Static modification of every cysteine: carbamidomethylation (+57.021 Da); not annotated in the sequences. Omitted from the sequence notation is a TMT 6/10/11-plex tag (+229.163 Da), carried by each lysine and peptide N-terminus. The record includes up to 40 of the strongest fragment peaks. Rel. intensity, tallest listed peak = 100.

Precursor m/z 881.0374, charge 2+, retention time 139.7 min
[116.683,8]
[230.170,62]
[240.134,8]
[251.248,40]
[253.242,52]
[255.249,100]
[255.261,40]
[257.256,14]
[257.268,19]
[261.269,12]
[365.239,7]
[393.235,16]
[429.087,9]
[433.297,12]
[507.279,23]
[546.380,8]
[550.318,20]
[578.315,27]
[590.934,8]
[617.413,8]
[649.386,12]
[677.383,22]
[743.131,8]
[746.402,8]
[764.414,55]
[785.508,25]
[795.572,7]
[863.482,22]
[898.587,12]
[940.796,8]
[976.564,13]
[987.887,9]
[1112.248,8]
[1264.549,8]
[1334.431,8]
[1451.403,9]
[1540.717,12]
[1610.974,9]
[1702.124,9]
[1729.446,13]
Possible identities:
1. YNAVSVLPAALGK	0.99
Chemical formula: C76[13C]8H139N17[15N]2O21 | Mass error: +0.0 ppm | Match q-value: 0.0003 | Taxon: Cyprinodon variegatus | Neutral mass: 1760.060 Da
Explained peaks: tag ion at 230.17, int(PAA) at 240.13, a1 at 365.24, b1 at 393.24, y2 at 433.30, b2 at 507.28, y3 at 546.38, a3 at 550.32, b3 at 578.32, y4 at 617.41, a4 at 649.39, b4 at 677.38, b5-H2O at 746.40, b5 at 764.41, y6 at 785.51, b6 at 863.48, y7 at 898.59, b7 at 976.56

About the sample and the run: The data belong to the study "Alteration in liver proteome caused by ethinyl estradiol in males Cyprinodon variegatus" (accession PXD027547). The sample comes from Cyprinodon variegatus. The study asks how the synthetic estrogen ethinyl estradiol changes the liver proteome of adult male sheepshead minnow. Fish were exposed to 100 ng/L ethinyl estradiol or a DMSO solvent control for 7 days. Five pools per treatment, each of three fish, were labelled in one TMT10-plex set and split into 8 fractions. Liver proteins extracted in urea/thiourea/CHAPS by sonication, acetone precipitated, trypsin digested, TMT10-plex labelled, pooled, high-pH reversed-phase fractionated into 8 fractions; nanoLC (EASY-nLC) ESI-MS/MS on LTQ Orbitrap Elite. The enzyme used for digestion was trypsin. The instrument used was LTQ Orbitrap Elite.